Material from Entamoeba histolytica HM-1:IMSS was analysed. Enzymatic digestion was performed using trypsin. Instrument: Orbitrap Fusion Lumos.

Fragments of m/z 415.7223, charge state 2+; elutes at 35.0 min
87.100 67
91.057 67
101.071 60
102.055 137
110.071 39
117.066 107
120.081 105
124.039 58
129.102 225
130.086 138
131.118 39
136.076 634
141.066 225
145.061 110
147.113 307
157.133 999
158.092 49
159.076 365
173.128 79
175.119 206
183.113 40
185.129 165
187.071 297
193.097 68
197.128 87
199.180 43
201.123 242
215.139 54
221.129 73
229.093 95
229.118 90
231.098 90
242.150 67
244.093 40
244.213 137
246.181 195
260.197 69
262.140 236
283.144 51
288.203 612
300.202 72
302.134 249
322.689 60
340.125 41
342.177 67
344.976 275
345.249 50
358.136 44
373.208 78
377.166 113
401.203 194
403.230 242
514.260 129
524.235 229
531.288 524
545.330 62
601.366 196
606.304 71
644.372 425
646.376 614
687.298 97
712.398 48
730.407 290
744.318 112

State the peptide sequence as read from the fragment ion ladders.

Given a precursor m/z of 415.7223 and a charge of 2+, the neutral mass equals 829.430 Da.

y series read C-terminus first; origin at water plus a proton (19.018):
y1 175.119: +156.101 = R
y2 288.203: +113.084 = L/I
y3 403.230: +115.027 = D
y4 531.288: +128.058 = Q
y5 644.372: +113.084 = L/I
From the last y ion to the intact peptide (MH+): 186.07 = possibly W, or A + D, or E + G (order not shown)

From these steps alone: (186.07 Da)LQDLR. L stands for leucine or isoleucine, which have the same mass.

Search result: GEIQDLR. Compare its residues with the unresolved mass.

- GE: calculated 186.064, observed 186.07
Whole peptide: calculated 829.429 Da, measured 829.430.

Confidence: confident
Annotation:
101.071,imm Q
102.055,imm E
158.092,y1-NH3
159.076,a2
175.119,y1
187.071,b2
288.203,y2
322.689,y5++
403.230,y3
514.260,y4-NH3
531.288,y4
644.372,y5
Apparently also in the isolation window: SGYFDDK (2+, m/z 416.18): b2 145.061, y1 147.113, y2 262.140, y3 377.166, y4 524.235, y5 687.298, y6 744.318